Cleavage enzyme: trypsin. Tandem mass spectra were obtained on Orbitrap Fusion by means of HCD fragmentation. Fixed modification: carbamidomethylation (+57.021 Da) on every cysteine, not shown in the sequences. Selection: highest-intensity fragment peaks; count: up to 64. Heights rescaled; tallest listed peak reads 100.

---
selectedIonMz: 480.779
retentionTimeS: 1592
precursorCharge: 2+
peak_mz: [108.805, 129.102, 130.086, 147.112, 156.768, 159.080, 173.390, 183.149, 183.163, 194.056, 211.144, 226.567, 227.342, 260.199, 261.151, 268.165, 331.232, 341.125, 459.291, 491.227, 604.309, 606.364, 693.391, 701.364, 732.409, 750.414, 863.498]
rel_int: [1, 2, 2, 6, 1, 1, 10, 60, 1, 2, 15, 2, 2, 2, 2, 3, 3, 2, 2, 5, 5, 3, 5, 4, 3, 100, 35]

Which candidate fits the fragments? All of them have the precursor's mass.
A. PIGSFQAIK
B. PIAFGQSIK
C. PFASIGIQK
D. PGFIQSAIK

It's A: PIGSFQAIK.

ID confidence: almost certain
Fragment ions:
147.112	y1 +K
260.199	y2 +I
331.232	y3 +A
459.291	y4 +Q
606.364	y5 +F
693.391	y6 +S
750.414	y7 +G
863.498	y8 +I
211.144	b2 +PI
268.165	b3 +G
701.364	b7
129.102	y1-H2O
130.086	y1-NH3
732.409	y7-H2O
183.149	a2